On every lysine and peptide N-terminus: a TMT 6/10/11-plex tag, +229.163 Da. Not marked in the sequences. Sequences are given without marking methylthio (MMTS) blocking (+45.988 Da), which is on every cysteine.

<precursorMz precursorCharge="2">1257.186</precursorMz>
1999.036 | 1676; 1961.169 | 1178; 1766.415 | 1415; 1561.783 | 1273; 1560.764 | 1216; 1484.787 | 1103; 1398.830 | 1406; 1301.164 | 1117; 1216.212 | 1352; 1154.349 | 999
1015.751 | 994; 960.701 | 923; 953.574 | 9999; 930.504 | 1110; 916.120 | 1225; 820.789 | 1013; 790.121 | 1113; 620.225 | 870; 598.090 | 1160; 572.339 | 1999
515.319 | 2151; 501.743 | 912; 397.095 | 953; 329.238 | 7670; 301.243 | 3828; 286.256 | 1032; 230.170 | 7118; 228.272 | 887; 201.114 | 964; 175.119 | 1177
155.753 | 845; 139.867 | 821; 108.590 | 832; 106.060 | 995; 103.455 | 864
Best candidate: VWGPGGFVSELSDPVELLVAGR
Chance of being right: 90%
Alternative assignments: none close
Matched intensity: 59%; Bond coverage: 8 of 21; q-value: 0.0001; From protein: Alpha-1-B glycoprotein (A1BG, G1SYM4); Protein positions: 497-518; Species: Oryctolagus cuniculus; Residues the ladder does not order: P4-F7, S9-D13, P14-L17, L18-G21
Annotated peaks: y9 953.574, b1 329.238, tag ion 230.170, a1 301.243, b2 515.319, b3 572.339, b17 1999.036, y1 175.119, b7 930.504, y14 1484.787

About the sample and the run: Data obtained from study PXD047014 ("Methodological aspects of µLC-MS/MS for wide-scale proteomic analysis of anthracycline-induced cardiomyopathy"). The sample derives from Oryctolagus cuniculus. Conditions of this sample: strain: New Zealand White; material: left ventricular myocardium; tmt channels: daunorubicin-treated and saline control, 3 animals each. Digestion: trypsin. Note that the data were acquired on Q Exactive with HCD fragmentation.